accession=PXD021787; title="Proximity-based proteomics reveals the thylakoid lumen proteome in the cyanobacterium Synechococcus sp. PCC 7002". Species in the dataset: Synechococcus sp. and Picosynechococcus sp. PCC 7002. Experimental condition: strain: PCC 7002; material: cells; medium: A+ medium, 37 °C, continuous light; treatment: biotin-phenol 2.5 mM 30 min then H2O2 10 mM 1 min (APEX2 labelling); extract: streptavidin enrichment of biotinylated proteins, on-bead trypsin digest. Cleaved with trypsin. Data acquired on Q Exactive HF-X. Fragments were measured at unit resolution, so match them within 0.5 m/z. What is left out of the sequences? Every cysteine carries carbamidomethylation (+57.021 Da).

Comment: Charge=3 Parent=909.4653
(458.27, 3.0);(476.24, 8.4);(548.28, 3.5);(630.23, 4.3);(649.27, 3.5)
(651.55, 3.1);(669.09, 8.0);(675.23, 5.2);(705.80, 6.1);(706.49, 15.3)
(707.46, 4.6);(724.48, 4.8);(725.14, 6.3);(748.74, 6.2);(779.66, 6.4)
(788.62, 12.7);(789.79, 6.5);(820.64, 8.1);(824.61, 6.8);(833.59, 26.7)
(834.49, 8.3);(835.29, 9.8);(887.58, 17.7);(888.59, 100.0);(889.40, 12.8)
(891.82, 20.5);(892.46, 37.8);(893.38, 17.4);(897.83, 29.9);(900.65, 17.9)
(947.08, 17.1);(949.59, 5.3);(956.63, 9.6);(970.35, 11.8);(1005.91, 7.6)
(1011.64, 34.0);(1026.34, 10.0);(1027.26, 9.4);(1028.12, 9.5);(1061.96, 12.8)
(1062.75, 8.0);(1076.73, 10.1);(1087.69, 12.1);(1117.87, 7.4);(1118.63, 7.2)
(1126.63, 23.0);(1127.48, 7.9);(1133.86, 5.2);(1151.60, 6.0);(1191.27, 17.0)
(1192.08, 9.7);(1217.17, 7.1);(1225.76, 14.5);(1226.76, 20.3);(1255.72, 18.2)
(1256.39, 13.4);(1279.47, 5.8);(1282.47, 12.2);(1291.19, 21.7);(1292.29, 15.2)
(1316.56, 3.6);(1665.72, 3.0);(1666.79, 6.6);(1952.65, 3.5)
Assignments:
- y8+, 887.58
- y10+ +SI, 1087.69
- y13++ +DHA, 705.80
- y16++ +PGT, 833.59
- y18++ +CL, 970.35
- y21++ +N[Deamidated]VL, 1133.86
- b6+, 675.23
- b7+ +L, 788.62
- b12+, 1316.56
- b15++ +DHA, 820.64
- b19++, 1005.91
- y16-H2O++, 824.61
- b18-H2O++, 947.08
- a5+, 548.28
- b7+ isotope, 789.79
Plausible peptides:
#1 M[Oxidation]QGKN[Deamidated]VLCLPGTDHASIAVQSILEK (60%)
#2 M[Oxidation]Q[Deamidated]GKNVLCLPGTDHASIAVQSILEK (15%)
Localization is not certain.
Measured neutral mass: 2725.374 Da